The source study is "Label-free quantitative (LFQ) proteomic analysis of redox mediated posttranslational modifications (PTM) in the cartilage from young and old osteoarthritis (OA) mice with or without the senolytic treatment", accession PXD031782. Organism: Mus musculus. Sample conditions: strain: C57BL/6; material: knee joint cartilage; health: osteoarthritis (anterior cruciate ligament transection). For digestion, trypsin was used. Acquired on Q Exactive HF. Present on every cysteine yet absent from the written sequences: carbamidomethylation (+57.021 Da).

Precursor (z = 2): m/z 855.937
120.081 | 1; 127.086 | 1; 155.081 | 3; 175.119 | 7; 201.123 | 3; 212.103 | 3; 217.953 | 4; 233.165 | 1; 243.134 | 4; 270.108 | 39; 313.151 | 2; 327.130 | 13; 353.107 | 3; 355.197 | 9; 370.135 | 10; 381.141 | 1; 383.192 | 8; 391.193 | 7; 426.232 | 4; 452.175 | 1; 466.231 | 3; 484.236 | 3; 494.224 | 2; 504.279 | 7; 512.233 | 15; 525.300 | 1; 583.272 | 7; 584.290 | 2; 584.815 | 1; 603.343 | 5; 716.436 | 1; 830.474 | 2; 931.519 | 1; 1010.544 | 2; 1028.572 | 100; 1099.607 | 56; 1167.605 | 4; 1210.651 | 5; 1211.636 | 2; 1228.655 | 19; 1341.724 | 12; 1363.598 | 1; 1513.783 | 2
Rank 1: [Carbamyl]-GPGDLEAPTNLVISER 0.75 / something unlisted 0.25
Fragment matches: 127.086 (int PG-CO); 155.081 (int PG); 175.119 (y1); 201.123 (int IS); 243.134 (int LE); 270.108 (int PGD); 313.151 (int PTN); 370.135 (b4); 383.192 (int PGDL); 391.193 (y3); 426.232 (int PTNL); 504.279 (y4); 512.233 (int PGDLE); 525.300 (int PTNLV); 583.272 (int PGDLEA); 603.343 (y5); 716.436 (y6); 830.474 (y7); 931.519 (y8); 1028.572 (y9); 1099.607 (y10); 1210.651 (y11-H2O); 1211.636 (y11-NH3); 1228.655 (y11); 1341.724 (y12); 1513.783 (y14)